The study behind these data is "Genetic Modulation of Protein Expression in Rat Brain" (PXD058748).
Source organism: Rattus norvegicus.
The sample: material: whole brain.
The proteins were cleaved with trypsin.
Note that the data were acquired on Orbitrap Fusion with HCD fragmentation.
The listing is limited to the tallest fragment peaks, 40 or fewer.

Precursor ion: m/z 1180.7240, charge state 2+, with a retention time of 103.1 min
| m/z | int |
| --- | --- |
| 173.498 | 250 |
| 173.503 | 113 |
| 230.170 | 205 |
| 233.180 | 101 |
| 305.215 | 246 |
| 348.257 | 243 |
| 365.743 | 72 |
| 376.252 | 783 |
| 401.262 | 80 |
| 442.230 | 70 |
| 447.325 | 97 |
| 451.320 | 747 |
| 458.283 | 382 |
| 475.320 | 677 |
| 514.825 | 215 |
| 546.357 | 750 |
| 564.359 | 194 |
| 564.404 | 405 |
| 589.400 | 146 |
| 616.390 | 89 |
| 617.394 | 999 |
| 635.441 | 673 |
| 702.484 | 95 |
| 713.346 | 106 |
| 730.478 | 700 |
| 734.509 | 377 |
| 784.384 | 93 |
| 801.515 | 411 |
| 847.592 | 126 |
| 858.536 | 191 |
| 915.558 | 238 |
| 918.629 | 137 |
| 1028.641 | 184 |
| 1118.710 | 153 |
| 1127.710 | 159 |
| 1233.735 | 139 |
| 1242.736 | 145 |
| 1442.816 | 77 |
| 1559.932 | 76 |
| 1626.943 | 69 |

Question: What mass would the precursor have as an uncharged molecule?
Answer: 2359.433 Da, obtained as 2 × (m/z − 1.00728).

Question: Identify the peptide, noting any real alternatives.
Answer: (+304.21)-AVAAIAGGLVDAEALVALK(+304.21) [0.99]

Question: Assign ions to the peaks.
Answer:
  305.215 tag ion
  348.257 a1+
  376.252 b1+
  447.325 a2+
  451.320 y1+
  475.320 b2+
  546.357 b3+
  564.404 y2+
  589.400 a4+
  617.394 b4+
  635.441 y3+
  702.484 a5+
  730.478 b5+
  734.509 y4+
  801.515 b6+
  847.592 y5+
  858.536 b7+
  915.558 b8+
  918.629 y6+
  1028.641 b9+
  1118.710 y8+
  1127.710 b10+
  1233.735 y9+
  1242.736 b11+
  1442.816 b13+
  1559.932 y13+
  1626.943 b15+